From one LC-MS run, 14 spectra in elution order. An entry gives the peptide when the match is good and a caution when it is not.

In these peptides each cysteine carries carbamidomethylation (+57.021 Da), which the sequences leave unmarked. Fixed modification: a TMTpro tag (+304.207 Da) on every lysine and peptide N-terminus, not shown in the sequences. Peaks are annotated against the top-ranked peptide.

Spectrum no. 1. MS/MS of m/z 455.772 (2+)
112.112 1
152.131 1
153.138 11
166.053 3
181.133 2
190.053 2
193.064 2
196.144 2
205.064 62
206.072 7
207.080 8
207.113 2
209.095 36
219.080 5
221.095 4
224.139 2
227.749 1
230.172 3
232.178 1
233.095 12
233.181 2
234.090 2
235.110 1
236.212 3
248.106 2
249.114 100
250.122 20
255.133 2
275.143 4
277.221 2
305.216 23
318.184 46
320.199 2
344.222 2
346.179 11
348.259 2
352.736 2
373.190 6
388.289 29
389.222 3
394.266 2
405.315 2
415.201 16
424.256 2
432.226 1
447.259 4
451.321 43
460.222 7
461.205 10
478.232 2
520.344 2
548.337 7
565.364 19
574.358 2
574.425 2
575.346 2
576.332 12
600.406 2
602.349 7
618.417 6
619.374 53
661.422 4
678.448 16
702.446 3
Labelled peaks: nothing assigned
Best candidate: unassigned
Observed mass: 909.529 Da

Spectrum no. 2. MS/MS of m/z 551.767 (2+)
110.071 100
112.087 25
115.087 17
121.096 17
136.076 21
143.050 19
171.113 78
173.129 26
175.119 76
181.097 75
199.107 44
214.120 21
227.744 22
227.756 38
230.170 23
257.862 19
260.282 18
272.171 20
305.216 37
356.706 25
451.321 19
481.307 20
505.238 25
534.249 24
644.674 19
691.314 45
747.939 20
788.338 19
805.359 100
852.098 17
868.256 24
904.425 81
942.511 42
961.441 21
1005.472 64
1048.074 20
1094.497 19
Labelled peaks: nothing assigned
Best candidate: not identified
Observed mass: 1101.519 Da

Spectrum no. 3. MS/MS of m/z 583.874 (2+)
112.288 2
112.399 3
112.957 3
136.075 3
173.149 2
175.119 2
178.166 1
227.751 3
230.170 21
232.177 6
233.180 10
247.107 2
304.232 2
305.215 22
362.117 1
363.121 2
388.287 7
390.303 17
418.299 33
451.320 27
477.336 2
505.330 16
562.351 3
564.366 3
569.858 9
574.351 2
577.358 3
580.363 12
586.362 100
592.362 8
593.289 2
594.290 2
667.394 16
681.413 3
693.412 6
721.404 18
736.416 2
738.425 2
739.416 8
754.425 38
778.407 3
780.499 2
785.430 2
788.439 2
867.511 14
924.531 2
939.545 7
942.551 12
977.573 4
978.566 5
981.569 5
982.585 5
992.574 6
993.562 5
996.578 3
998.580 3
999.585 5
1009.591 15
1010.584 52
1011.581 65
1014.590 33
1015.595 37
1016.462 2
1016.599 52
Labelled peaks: nothing assigned
Best candidate: no confident match
Observed mass: 1165.733 Da

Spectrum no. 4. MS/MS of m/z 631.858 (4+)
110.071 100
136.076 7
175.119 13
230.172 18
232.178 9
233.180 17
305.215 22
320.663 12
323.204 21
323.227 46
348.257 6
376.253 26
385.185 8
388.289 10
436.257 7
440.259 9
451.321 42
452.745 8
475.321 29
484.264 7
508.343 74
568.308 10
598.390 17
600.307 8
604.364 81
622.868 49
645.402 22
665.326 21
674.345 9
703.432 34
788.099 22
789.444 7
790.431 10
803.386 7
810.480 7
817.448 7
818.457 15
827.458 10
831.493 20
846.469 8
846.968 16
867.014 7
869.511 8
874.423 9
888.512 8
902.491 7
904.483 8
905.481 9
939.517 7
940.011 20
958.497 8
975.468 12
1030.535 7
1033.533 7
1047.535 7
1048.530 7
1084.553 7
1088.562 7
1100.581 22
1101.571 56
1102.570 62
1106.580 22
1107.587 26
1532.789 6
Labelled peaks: nothing assigned
Best candidate: not identified
Observed mass: 2523.403 Da

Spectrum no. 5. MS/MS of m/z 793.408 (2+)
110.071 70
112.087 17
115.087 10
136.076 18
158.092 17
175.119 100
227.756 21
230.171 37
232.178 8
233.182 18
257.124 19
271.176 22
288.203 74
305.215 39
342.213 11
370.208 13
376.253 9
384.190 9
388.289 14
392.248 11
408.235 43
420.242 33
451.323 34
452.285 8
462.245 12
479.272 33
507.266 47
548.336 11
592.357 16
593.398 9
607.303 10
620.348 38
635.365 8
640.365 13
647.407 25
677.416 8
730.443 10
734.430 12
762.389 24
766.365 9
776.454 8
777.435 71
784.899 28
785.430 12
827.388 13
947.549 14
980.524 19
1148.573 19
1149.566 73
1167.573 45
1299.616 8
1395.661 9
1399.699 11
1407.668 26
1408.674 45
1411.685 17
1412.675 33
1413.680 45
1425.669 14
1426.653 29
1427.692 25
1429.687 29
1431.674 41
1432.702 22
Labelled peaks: nothing assigned
Best candidate: unidentified
Observed mass: 1584.801 Da

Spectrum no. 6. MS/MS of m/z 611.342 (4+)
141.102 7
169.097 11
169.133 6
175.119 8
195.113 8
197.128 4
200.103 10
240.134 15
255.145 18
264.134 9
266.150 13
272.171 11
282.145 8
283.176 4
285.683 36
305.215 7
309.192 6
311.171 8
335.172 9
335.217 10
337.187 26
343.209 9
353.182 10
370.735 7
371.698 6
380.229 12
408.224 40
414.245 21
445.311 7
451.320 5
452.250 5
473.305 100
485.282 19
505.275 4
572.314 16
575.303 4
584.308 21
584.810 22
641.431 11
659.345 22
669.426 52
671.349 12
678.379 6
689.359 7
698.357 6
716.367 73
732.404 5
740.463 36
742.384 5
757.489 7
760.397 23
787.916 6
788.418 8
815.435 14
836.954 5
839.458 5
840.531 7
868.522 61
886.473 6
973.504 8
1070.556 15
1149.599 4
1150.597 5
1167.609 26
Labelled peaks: nothing assigned
Best candidate: none found
Observed mass: 2441.339 Da

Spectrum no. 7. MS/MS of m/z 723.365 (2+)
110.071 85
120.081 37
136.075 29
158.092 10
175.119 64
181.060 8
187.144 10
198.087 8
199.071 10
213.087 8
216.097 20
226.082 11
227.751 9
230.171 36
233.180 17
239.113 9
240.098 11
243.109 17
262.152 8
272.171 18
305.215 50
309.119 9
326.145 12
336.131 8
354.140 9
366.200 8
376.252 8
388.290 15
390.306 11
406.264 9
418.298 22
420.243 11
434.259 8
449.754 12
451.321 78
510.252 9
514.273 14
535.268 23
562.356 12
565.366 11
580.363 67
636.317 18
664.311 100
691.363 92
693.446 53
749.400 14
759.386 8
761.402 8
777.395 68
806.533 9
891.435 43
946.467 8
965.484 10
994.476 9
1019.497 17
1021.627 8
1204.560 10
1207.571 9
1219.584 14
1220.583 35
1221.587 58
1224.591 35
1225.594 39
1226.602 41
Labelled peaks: nothing assigned
Best candidate: no peptide assigned
Observed mass: 1444.715 Da

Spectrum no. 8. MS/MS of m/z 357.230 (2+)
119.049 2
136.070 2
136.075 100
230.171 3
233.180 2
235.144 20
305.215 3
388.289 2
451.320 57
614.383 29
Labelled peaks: nothing assigned
Best candidate: unidentified
Observed mass: 712.445 Da

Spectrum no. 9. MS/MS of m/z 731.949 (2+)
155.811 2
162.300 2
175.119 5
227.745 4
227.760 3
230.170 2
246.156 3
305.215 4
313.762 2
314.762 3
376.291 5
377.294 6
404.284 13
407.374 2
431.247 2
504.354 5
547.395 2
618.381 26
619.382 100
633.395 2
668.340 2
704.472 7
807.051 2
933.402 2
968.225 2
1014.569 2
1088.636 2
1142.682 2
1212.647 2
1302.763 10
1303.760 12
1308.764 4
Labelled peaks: nothing assigned
Best candidate: no confident match
Observed mass: 1461.883 Da

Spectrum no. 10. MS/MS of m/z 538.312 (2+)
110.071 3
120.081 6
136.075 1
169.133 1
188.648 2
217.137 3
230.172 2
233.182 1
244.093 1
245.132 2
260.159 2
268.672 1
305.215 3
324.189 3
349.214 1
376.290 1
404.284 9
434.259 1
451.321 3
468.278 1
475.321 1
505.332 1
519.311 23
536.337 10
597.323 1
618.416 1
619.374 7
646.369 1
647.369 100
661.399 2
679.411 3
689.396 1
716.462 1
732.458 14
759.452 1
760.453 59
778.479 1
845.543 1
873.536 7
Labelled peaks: nothing assigned
Best candidate: unknown
Observed mass: 1074.609 Da

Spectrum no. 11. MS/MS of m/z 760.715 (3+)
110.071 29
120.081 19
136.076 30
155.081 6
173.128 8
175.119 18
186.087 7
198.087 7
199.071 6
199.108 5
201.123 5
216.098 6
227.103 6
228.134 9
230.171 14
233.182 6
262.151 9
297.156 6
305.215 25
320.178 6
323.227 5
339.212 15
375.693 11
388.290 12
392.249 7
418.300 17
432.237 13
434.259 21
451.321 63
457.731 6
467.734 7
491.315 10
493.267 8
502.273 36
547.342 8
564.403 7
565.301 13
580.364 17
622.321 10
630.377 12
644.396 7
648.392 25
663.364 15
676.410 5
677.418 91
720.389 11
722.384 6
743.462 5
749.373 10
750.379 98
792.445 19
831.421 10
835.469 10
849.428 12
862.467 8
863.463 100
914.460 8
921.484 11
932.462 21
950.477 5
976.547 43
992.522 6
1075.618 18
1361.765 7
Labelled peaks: nothing assigned
Best candidate: no peptide assigned
Observed mass: 2279.123 Da

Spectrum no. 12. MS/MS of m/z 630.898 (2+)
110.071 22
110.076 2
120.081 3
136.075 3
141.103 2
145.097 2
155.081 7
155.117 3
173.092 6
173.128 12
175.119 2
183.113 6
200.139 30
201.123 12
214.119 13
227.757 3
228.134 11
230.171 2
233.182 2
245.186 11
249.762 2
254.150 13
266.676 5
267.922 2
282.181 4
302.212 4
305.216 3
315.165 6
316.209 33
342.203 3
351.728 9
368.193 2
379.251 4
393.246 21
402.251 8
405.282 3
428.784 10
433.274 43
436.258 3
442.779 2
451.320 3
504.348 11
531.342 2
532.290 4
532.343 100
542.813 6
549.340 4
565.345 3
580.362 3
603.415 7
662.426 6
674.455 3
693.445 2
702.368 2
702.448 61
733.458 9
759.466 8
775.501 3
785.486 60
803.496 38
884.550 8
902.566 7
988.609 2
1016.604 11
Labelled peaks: {"y2": 245.19, "b1": 433.27, "b2": 532.34, "b4": 702.45, "b5": 803.50, "b6": 902.57, "b7": 1016.60, "y3-NH3": 342.20, "b5-H2O": 785.49, "b6-H2O": 884.55, "a1": 405.28, "a2": 504.35, "a3": 603.42, "a4": 674.46, "a5": 775.50, "a7": 988.61, "AT-CO internal": 145.10, "AT-H2O internal": 155.08, "AT internal": 173.09, "TV-CO internal": 173.13, "TV-H2O internal": 183.11, "NL-CO internal": 200.14, "TV internal": 201.12, "VN internal": 214.12, "NL internal": 228.13, "TVN internal": 315.17, "intact tag": 305.22}
Best candidate: QVVATVNLL
Certainty: 0.85
Runners-up: other (0.15)
Mods: only the fixed ones
Observed mass: 1259.781 Da

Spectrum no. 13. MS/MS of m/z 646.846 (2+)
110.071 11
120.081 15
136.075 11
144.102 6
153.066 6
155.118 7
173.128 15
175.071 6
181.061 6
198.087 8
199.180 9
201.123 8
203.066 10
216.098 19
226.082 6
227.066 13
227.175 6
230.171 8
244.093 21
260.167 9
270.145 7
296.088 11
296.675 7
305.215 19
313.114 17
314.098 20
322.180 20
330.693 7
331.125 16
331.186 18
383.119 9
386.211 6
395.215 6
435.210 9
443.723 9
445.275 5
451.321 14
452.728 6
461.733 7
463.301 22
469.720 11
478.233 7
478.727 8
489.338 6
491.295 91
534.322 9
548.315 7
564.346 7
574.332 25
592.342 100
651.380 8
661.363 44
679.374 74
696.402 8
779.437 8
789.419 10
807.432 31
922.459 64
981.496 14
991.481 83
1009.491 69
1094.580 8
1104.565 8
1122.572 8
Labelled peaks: nothing assigned
Best candidate: unidentified
Observed mass: 1291.677 Da

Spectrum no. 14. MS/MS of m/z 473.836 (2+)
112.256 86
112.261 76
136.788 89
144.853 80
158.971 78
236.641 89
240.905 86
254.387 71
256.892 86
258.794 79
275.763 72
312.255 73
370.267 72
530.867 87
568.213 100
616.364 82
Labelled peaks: nothing assigned
Best candidate: no peptide assigned
Observed mass: 945.657 Da

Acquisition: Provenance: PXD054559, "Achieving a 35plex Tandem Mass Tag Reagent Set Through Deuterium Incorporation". The sample originates from Homo sapiens. Enzyme: trypsin. MS2 fragmentation method: HCD.